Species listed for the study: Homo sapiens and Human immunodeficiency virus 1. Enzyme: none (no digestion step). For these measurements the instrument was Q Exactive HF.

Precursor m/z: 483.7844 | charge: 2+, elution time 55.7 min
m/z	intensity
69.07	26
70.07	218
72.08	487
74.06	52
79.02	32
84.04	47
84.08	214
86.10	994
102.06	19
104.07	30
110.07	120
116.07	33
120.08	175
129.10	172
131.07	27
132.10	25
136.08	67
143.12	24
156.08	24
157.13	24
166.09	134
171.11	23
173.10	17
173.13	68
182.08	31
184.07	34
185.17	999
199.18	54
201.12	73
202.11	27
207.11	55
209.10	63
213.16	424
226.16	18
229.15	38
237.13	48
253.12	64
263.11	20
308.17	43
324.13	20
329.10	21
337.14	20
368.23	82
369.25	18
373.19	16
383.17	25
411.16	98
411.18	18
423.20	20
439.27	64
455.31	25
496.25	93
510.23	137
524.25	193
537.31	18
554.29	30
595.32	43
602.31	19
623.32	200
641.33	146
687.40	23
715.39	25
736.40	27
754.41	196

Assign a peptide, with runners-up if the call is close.
VIISDAHVL
Estimated confidence: confident
Alternative assignments: nothing close

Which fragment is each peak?
132.10 y1 | 368.23 y3 | 439.27 y4 | 554.29 y5 | 641.33 y6 | 754.41 y7 | 213.16 b2 | 736.40 b7 | 623.32 y6-H2O | 185.17 a2 | 173.13 int. IS-CO | 201.12 int. IS | 209.10 int. AH | 237.13 int. HV | 308.17 int. AHV | 324.13 int. DAH | 411.16 int. SDAH | 423.20 int. DAHV | 72.08 imm. V | 86.10 imm. L/I | 110.07 imm. H

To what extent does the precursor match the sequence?
theoretical_mz=483.7846; error=-0.3 ppm.

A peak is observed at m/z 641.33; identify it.
m/z 641.33 is labelled y6, which refers to the last 6 residues (SDAHVL), charge 1+.

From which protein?
HMG domain-containing protein 3 (HMGXB3, Q12766, Homo sapiens), residues 418 to 426.

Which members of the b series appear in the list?
b2 and b7.